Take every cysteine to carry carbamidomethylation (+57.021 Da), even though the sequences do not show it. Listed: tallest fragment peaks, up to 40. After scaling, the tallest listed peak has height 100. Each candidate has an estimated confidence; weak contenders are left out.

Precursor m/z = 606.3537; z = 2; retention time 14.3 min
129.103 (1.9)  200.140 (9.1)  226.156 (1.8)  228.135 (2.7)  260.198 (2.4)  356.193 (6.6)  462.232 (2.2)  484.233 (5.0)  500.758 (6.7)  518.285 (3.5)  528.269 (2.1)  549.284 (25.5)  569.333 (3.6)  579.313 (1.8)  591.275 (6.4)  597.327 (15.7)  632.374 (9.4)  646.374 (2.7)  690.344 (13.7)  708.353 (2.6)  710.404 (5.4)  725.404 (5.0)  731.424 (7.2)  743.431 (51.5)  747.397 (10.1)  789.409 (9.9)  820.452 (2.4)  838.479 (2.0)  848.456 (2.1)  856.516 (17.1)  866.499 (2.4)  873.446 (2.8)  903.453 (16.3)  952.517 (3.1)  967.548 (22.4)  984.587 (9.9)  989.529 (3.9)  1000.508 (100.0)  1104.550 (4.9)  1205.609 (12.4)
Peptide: NIQLPKEEIK
Estimated confidence: firm, 99%
Calculated monoisotopic mass: 1210.6921 Da; Precursor error: +0.6 ppm; Matched intensity: 33%; Bond coverage: 6 of 9
Explained peaks: 129.103 [y1-H2O], 200.140 [a2], 228.135 [b2], 260.198 [y2], 356.193 [b3], 518.285 [y4], 597.327 [internal PKEEI], 646.374 [y5], 743.431 [y6], 856.516 [y7], 952.517 [b8], 967.548 [y8-NH3]
Probably co-isolated: LPPNVVEESAR [z=2] - 462.232 [y4], 591.275 [y5], 690.344 [y6], 789.409 [y7], 903.453 [y8], 1000.508 [y9]

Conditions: The protein sample was treated with trypsin for digestion.